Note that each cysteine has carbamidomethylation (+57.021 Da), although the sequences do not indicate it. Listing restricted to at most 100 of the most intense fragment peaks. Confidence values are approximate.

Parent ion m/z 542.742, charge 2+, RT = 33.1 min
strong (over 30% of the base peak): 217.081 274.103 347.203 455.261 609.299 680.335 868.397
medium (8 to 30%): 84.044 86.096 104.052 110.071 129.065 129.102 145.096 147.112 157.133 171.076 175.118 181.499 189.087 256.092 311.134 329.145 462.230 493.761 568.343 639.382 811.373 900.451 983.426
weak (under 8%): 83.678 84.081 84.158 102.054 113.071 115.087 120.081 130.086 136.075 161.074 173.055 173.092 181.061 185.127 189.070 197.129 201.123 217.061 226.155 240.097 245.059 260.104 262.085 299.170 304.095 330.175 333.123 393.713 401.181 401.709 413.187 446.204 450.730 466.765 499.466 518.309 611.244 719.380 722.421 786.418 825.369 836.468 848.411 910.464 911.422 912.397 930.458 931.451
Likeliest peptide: TDGMAFDTAR (99%)
Formula: C44H69N13O17S; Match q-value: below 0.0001; Protein's organism: Toxoplasma gondii
Ions assigned:
- 175.12: y1
- 347.20: y3
- 462.23: y4
- 609.30: y5
- 680.34: y6
- 811.37: y7
- 868.40: y8
- 983.43: y9
- 217.08: b2
- 274.10: b3
- 330.18: y3-NH3
- 256.09: b3-H2O
- 189.09: a2
- 145.10: int. TA-CO
- 161.07: int. GM-CO
- 173.06: int. DG
- 173.09: int. TA
- 189.07: int. GM
- 260.10: int. GMA
- 304.10: int. DGM
- 104.05: imm(M)
- 120.08: imm(F)
Likely also present: ALNM(+15.99)AIPGGPK (2+, m/z 542.80): y1 147.11, b2 185.13, b3 299.17, b4 446.20, y5 455.26, y6 568.34, y7 639.38, y8 786.42

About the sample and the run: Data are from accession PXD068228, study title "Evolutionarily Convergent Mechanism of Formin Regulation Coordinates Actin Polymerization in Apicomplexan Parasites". Sample origin: Toxoplasma gondii ME49. Experimental condition: strain: ME49; extract: in-gel tryptic digest. Enzymatic digestion was performed using trypsin. Source instrument: Orbitrap Eclipse.